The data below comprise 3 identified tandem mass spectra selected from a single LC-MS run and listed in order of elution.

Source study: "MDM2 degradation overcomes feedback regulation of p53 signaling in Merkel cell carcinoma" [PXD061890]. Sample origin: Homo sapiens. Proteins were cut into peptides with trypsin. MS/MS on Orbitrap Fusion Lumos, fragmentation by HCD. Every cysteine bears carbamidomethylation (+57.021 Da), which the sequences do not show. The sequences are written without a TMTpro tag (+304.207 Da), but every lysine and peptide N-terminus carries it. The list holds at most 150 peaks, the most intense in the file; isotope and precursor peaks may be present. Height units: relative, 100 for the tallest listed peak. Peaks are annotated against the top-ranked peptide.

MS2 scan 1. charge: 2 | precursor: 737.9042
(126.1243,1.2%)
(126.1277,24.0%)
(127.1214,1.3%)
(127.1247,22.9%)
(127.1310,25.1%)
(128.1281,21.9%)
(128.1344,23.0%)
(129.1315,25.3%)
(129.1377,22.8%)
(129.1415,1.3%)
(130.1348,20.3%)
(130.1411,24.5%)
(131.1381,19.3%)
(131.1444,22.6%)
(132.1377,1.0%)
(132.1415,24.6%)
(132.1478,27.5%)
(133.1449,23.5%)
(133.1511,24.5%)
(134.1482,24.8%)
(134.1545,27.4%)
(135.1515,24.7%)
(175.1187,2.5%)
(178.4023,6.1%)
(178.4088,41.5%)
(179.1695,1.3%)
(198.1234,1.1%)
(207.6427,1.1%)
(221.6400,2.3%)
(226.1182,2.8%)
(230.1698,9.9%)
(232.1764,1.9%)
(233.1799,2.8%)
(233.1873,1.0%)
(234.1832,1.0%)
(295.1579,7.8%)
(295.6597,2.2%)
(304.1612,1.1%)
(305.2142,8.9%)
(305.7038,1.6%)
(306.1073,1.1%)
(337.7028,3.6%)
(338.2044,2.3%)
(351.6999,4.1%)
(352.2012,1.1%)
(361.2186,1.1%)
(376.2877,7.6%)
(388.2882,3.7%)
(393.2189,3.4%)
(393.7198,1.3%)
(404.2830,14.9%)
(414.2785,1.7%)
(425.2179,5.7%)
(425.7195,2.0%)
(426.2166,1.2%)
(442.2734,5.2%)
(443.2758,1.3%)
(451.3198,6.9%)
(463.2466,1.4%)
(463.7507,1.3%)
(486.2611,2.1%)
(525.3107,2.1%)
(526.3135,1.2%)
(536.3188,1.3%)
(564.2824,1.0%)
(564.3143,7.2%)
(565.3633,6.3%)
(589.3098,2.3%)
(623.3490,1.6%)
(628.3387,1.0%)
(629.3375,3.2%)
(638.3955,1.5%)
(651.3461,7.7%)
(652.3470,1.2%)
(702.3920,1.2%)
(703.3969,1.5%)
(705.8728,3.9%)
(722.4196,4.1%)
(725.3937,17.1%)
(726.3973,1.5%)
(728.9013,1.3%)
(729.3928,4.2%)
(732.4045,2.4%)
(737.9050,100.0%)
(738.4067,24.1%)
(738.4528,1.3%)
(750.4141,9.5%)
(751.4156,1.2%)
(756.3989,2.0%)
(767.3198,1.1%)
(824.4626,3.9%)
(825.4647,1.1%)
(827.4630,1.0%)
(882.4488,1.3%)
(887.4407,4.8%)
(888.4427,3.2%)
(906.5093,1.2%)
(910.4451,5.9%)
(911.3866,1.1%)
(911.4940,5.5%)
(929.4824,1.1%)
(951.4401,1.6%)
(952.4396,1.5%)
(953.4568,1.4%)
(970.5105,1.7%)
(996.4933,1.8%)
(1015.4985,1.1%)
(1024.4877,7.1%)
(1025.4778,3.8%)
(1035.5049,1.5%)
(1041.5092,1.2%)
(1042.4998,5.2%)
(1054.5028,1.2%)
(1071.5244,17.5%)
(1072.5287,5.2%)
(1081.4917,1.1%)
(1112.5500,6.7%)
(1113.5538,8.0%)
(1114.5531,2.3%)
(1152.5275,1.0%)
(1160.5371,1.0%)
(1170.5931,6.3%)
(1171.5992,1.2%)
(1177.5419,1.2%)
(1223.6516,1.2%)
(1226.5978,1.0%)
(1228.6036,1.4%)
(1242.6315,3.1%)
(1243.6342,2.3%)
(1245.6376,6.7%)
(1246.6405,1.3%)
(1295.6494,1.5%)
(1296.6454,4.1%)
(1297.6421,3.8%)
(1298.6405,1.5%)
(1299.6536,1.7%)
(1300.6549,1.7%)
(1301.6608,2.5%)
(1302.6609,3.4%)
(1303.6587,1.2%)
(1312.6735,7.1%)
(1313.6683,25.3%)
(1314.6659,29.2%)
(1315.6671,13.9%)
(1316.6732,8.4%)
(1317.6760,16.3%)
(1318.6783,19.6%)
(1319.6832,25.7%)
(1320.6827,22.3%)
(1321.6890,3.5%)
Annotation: 737.9050 parent++; 132.1478 tag reporter; 134.1545 tag reporter; 129.1315 tag reporter; 127.1310 tag reporter; 134.1482 tag reporter; 135.1515 tag reporter; 132.1415 tag reporter; 133.1511 tag reporter; 130.1411 tag reporter; 738.4067 parent++ isotope; 126.1277 tag reporter; 133.1449 tag reporter; 128.1344 tag reporter; 127.1247 tag reporter; 129.1377 tag reporter; 131.1444 tag reporter; 128.1281 tag reporter; 130.1348 tag reporter; 131.1381 tag reporter; 1071.5244 y6; 725.3937 y3; 404.2830 b1; 750.4141 b4; 305.2142 cleaved tag; 651.3461 b3; 376.2877 a1; 564.3143 b2; 1024.4877 b6; 451.3198 y1; 565.3633 y2; 910.4451 b5; 911.4940 y5; 1072.5287 y6 isotope; 729.3928 parent-NH3++; 722.4196 a4; 824.4626 y4; 732.4045 b4-H2O; 996.4933 a6; 623.3490 a3; 726.3973 y3 isotope; 536.3188 a2; 129.1415 tag reporter; 728.9013 parent-H2O++; 127.1214 tag reporter; 882.4488 a5; 751.4156 b4 isotope; 1054.5028 y6-NH3; 126.1243 tag reporter; 652.3470 b3 isotope; 825.4647 y4 isotope; 132.1377 tag reporter
Ranking:
- VCSVCNK [confident]

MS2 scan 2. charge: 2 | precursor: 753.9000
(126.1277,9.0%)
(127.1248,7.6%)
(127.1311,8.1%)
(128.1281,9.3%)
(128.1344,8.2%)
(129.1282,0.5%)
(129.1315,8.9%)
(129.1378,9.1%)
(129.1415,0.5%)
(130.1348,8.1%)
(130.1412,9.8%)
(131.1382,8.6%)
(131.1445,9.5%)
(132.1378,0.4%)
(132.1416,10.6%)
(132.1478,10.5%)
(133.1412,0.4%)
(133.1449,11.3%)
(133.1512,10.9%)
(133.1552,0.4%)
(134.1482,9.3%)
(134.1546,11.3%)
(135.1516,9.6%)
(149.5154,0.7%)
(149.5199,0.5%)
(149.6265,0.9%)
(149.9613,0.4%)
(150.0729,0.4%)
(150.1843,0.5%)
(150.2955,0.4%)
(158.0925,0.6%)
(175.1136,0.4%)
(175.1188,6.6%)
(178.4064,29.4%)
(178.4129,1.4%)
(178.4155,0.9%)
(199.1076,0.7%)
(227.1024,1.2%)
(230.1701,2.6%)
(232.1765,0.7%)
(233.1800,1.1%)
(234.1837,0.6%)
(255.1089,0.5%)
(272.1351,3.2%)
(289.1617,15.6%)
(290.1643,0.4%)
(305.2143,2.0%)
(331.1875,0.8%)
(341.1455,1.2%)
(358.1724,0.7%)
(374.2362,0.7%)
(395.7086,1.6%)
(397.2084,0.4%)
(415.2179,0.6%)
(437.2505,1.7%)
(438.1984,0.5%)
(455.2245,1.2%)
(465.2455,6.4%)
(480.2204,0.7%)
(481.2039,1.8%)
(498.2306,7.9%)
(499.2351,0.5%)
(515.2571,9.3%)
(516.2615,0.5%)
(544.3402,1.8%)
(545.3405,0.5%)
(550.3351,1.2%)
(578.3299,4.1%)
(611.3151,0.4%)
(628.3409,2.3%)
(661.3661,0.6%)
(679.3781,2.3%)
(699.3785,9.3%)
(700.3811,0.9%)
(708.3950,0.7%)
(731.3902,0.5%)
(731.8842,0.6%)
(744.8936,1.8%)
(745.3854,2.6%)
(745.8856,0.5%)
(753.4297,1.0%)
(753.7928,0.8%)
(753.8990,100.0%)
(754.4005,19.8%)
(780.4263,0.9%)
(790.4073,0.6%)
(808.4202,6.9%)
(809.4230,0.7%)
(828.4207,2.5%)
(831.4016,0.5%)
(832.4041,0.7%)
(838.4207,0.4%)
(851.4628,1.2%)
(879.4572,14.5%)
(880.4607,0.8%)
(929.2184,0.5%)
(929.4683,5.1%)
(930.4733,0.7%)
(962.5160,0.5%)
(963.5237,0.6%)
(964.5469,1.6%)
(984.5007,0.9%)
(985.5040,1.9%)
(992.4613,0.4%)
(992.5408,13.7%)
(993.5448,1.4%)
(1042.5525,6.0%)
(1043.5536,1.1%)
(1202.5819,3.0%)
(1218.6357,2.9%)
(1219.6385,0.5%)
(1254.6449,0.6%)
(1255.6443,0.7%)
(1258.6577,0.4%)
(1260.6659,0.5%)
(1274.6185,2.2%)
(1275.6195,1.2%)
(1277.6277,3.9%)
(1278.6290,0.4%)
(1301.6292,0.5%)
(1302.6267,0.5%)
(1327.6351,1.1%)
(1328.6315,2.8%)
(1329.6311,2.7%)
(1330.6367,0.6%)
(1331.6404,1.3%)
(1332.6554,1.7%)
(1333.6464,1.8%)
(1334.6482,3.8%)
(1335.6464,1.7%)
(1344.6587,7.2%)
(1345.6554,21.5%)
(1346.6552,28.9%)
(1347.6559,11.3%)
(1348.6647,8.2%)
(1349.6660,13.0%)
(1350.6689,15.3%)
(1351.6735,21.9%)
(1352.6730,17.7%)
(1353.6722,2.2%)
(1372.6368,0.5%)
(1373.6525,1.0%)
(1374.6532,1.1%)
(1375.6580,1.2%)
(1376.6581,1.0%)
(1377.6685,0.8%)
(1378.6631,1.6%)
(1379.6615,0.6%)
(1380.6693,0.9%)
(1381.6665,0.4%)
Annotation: 753.8990 parent++; 754.4005 parent++ isotope; 289.1617 y2; 879.4572 b5; 992.5408 b6; 134.1546 tag reporter; 133.1449 tag reporter; 133.1512 tag reporter; 132.1416 tag reporter; 132.1478 tag reporter; 130.1412 tag reporter; 135.1516 tag reporter; 131.1445 tag reporter; 699.3785 y6; 128.1281 tag reporter; 134.1482 tag reporter; 515.2571 y4; 129.1378 tag reporter; 126.1277 tag reporter; 129.1315 tag reporter; 131.1382 tag reporter; 128.1344 tag reporter; 127.1311 tag reporter; 130.1348 tag reporter; 498.2306 y4-NH3; 127.1248 tag reporter; 808.4202 b4; 175.1188 y1; 465.2455 b1; 1042.5525 y9; 929.4683 y8; 578.3299 b2; 272.1351 y2-NH3; 1218.6357 b8; 745.3854 parent-NH3++; 828.4207 y7; 628.3409 y5; 679.3781 b3; 305.2143 cleaved tag; 744.8936 parent-H2O++; 437.2505 a1; 964.5469 a6; 993.5448 b6 isotope; 851.4628 a5; 341.1455 internal-PEN; 550.3351 a2; 1043.5536 y9 isotope; 700.3811 y6 isotope; 780.4263 a4; 880.4607 b5 isotope; 930.4733 y8 isotope; 809.4230 b4 isotope; 661.3661 b3-H2O; 790.4073 b4-H2O; 158.0925 y1-NH3; 415.2179 internal-LTEA; 129.1415 tag reporter; 745.8856 parent-NH3++ isotope; 129.1282 tag reporter; 516.2615 y4 isotope; 499.2351 y4-NH3 isotope; 1219.6385 b8 isotope; 133.1412 tag reporter; 611.3151 y5-NH3; 132.1378 tag reporter; 133.1552 tag reporter; 290.1643 y2 isotope
Ranking:
- CLTEALPENR [confident]

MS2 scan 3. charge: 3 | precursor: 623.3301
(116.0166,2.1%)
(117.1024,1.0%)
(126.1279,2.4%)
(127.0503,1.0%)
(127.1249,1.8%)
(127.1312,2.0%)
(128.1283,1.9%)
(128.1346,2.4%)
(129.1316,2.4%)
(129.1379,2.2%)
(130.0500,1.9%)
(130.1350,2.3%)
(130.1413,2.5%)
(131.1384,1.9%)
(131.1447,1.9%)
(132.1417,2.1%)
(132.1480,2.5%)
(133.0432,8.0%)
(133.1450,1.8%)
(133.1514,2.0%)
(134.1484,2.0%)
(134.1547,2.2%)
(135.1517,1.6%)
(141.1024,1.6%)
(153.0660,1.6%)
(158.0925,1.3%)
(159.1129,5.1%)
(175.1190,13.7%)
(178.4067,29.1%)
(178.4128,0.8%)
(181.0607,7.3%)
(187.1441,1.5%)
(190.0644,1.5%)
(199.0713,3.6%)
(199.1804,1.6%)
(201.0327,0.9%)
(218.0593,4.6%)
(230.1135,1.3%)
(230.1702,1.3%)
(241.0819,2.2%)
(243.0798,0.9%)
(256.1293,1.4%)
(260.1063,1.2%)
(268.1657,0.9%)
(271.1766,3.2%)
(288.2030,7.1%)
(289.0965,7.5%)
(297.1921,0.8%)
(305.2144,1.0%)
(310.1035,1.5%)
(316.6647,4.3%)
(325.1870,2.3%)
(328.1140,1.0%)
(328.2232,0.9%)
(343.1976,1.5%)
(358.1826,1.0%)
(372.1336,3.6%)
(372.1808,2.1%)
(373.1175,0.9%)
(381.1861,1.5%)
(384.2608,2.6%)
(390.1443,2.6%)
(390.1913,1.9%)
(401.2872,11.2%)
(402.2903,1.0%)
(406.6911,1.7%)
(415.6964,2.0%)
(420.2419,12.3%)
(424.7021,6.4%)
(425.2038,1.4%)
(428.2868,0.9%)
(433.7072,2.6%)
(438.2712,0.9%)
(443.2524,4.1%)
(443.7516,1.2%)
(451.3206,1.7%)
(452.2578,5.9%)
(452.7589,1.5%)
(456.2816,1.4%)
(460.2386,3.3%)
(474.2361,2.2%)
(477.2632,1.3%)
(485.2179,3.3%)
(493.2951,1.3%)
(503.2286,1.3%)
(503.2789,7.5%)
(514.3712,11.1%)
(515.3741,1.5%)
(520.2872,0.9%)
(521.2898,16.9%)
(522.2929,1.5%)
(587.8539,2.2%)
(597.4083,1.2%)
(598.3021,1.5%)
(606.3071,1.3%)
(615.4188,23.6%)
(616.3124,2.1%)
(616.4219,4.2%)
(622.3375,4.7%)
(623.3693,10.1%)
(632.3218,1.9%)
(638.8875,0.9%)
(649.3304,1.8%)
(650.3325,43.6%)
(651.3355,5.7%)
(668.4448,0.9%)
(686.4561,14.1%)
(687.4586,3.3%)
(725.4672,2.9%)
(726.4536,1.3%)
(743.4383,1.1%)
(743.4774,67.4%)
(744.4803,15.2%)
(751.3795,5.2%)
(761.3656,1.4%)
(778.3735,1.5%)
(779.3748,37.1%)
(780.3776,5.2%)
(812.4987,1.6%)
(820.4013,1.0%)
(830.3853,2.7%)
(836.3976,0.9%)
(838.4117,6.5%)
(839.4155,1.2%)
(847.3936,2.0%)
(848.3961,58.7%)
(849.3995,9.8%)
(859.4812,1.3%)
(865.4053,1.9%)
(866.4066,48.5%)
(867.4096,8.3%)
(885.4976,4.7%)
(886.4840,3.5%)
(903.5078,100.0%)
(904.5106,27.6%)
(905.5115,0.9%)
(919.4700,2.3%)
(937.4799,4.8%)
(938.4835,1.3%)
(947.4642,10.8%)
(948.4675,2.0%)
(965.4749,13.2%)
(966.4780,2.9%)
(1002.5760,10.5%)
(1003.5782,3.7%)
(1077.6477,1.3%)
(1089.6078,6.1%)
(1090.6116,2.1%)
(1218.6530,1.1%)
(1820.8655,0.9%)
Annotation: 903.5078 y8; 743.4774 y7; 848.3961 b5-H2O; 866.4066 b5; 650.3325 b3; 779.3748 b4; 904.5106 y8 isotope; 615.4188 y5; 521.2898 b2; 744.4803 y7 isotope; 686.4561 y6; 175.1190 y1; 965.4749 b6; 420.2419 b1; 401.2872 y3; 514.3712 y4; 947.4642 b6-H2O; 1002.5760 y9; 849.3995 b5-H2O isotope; 867.4096 b5 isotope; 133.0432 immonium C(cam); 289.0965 internal-CGA; 503.2789 b2-H2O; 288.2030 y2; 838.4117 a5; 1089.6078 y10; 452.2578 y8++; 651.3355 b3 isotope; 780.3776 b4 isotope; 751.3795 a4; 937.4799 a6; 885.4976 y8-H2O; 218.0593 internal-CG; 616.4219 y5 isotope; 443.2524 y8-H2O++; 1003.5782 y9 isotope; 886.4840 y8-NH3; 687.4586 y6 isotope; 271.1766 y2-NH3; 966.4780 b6 isotope; 725.4672 y7-H2O; 390.1443 internal-CGAT; 384.2608 y3-NH3; 130.1413 tag reporter; 132.1480 tag reporter; 128.1346 tag reporter; 126.1279 tag reporter; 129.1316 tag reporter; 130.1350 tag reporter; 129.1379 tag reporter; 134.1547 tag reporter; 132.1417 tag reporter; 1090.6116 y10 isotope; 134.1484 tag reporter; 948.4675 b6-H2O isotope; 127.1312 tag reporter; 133.1514 tag reporter; 131.1447 tag reporter; 131.1384 tag reporter; 632.3218 b3-H2O; 128.1283 tag reporter; 127.1249 tag reporter; 133.1450 tag reporter; 135.1517 tag reporter; 343.1976 internal-GATL; 190.0644 internal-CG-CO; 522.2929 b2 isotope; 515.3741 y4 isotope; 452.7589 y8++ isotope; 761.3656 b4-H2O; 493.2951 a2; 726.4536 y7-NH3; 158.0925 y1-NH3; 938.4835 a6 isotope; 230.1135 internal-GAT; 597.4083 y5-H2O; 443.7516 y8-H2O++ isotope; 839.4155 a5 isotope; 260.1063 internal-VC; 1218.6530 y11; 402.2903 y3 isotope; 305.2144 cleaved tag; 668.4448 y6-H2O; 328.2232 internal-TLL; 905.5115 y8 2nd isotope
Ranking:
- DTEESVCGATLLLR [confident]